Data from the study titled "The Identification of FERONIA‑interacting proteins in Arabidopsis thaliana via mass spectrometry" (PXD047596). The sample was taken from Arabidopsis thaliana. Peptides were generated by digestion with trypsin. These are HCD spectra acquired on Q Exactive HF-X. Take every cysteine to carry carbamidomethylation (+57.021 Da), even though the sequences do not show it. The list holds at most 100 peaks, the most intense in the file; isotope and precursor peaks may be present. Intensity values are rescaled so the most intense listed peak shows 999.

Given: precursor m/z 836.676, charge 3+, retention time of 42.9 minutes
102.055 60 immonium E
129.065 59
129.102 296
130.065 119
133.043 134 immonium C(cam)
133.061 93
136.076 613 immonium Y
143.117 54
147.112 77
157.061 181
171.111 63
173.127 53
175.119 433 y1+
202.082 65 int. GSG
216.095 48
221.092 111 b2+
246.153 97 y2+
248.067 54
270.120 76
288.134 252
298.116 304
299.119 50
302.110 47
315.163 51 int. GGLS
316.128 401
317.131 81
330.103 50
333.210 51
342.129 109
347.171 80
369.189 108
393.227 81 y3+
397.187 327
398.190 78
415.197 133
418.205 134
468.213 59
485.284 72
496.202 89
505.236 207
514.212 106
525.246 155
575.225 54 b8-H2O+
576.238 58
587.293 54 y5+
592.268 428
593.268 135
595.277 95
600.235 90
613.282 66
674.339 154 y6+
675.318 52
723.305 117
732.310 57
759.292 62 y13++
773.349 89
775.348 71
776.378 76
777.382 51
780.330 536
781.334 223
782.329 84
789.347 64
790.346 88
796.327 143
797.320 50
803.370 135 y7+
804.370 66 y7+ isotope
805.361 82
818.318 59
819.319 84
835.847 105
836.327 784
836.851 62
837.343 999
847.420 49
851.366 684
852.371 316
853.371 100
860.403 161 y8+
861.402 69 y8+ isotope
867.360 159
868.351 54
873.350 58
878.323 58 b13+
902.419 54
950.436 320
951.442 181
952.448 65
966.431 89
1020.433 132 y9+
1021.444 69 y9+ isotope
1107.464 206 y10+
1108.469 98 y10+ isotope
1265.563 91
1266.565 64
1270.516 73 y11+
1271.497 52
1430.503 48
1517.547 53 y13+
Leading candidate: YGSGGGGGGGGGGLSCYSCGESGHFAR (very high, 99%)
Modifications: only the fixed ones | Formula: C101H146N34O38S2 | Theoretical neutral mass: 2506.9979 Da | Bond coverage: 13 of 26 | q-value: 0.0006 | Protein match: Cold shock domain-containing protein 4 (CSP4, Q38896) | Location: 167-193 | Observed mass: 2507.006 Da